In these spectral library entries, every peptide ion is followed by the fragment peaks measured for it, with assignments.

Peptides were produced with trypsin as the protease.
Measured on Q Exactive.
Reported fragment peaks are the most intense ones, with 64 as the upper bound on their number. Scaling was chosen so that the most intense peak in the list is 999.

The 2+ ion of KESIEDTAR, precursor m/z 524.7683
82.7185 = 13
84.0817 = 878 = imm. K-NH3
85.0653 = 13
86.0971 = 127 = imm. L/I
101.1080 = 60 = a_1
129.1025 = 636
130.0866 = 11
147.1132 = 16
158.0929 = 20 = y_1-NH3
173.1290 = 24 = SI-CO internal
175.1192 = 98 = y_1
183.1134 = 18 = SI-H2O internal
195.1134 = 16
199.6927 = 13
201.1240 = 21 = SI internal
209.0929 = 20
213.1236 = 48
222.1239 = 27
226.1190 = 50
229.1302 = 12 = y_2-NH3
240.1346 = 132 = b_2-H2O
241.1186 = 31 = b_2-NH3
243.1462 = 21
246.1569 = 18 = y_2
258.1453 = 56 = b_2
312.1555 = 14
328.1519 = 18 = b_3-NH3
330.1785 = 13 = y_3-NH3
345.1771 = 17 = b_3
347.2040 = 256 = y_3
445.2003 = 17 = y_4-NH3
447.1558 = 18
455.2608 = 15
462.2313 = 88 = y_4
515.7644 = 16 = p-H2O²⁺
518.2324 = 11
531.2789 = 12
546.2250 = 25
573.2650 = 23 = y_5-H2O
574.2484 = 11 = y_5-NH3
591.2745 = 207 = y_5
595.2766 = 11
628.3320 = 162
692.3285 = 205
702.3298 = 15 = b_6
704.3576 = 146 = y_6
756.4274 = 13
773.3779 = 52 = y_7-H2O
791.3904 = 999 = y_7
820.4226 = 10
902.4221 = 167 = y_8-H2O
920.4335 = 683 = y_8
930.4171 = 34
1012.5037 = 12
1031.5042 = 107
1048.5291 = 236 = p
Assignment confidence: high

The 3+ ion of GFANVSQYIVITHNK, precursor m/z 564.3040
101.0709 = 30 = imm. Q
104.0528 = 27
105.0664 = 38
107.4806 = 27
110.0718 = 187 = imm. H
112.0129 = 55
120.0815 = 999 = imm. F
124.9253 = 26
129.1029 = 229 = y_1-H2O
130.0866 = 61 = y_1-NH3
136.0762 = 434 = imm. Y
141.0659 = 46
141.1025 = 38
147.1129 = 47 = y_1
166.5209 = 26
169.0607 = 37
169.0969 = 46 = VS-H2O internal
169.1341 = 182
171.1135 = 26
171.9684 = 30
175.1187 = 63
177.1024 = 746 = a_2
182.0447 = 96
183.1484 = 28
185.1645 = 231 = IV-CO internal
186.0877 = 218 = AN internal
186.1239 = 132 = NV-CO internal
187.1079 = 23 = VS internal
197.1285 = 54
201.1238 = 28
205.0975 = 226 = b_2
211.1439 = 59
213.1595 = 81 = IV internal
214.1194 = 37 = NV internal
216.0979 = 56 = SQ internal
249.1615 = 33
261.1554 = 136 = y_2
263.0706 = 72
276.1358 = 29 = b_3
291.6160 = 26
301.1282 = 37
312.1555 = 26
320.0909 = 120
398.2145 = 162 = y_3
405.1772 = 39
416.1535 = 29
499.2616 = 192 = y_4
502.2986 = 264
515.2234 = 62
601.3687 = 136
612.3469 = 59 = y_5
698.4191 = 961
711.4104 = 211 = y_6
824.4944 = 74 = y_7
1613.7672 = 79
Assignment confidence: high

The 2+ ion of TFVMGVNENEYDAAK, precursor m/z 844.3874
120.0808 = 107 = imm. F
129.1026 = 48 = y_1-H2O
147.1134 = 52 = y_1
155.1182 = 42
176.1075 = 17
189.0697 = 43 = MG internal
199.0951 = 19
199.1098 = 67
203.1217 = 75 = VM-CO internal
218.1506 = 39 = y_2
219.1498 = 15 = FV-CO internal
221.1290 = 862 = a_2
231.1169 = 50 = VM internal
244.0932 = 76 = NE internal
247.1449 = 12 = FV internal
249.1239 = 999 = b_2
271.1412 = 15 = GVN internal
288.1377 = 101 = VMG internal
289.1874 = 99 = y_3
290.1174 = 12
303.1714 = 36
306.1438 = 12
330.1826 = 38 = b_3-H2O
341.1111 = 19
348.1924 = 275 = b_3
350.1357 = 12 = YDA internal
358.1360 = 23 = NEN internal
359.2113 = 13
371.1761 = 13
387.2064 = 20 = VMGV internal
402.2391 = 18
404.2152 = 136 = y_4
470.1515 = 17
487.1793 = 35 = NENE internal
497.1948 = 15
508.2613 = 19 = a_5
518.2454 = 17 = b_5-H2O
522.1853 = 18 = NEYD internal
531.2261 = 24
536.2565 = 22 = b_5
567.2779 = 236 = y_5
626.2459 = 21
643.2662 = 12
678.3099 = 18 = y_6-H2O
696.3195 = 77 = y_6
748.2460 = 13
765.2688 = 14
774.3157 = 21
793.3440 = 19 = y_7-NH3
810.3642 = 174 = y_7
921.3811 = 15
939.4094 = 147 = y_8
1036.4244 = 76 = y_9-NH3
1052.3916 = 17
1053.4507 = 502 = y_9
1062.8890 = 17
1098.6604 = 15
1152.5208 = 71 = y_10
1192.5178 = 29 = y_11-NH3
1209.5415 = 708 = y_11
1322.5798 = 21 = y_12-H2O
1323.5500 = 43 = y_12-NH3
1340.5835 = 440 = y_12
1439.6508 = 58 = y_13
Assignment confidence: high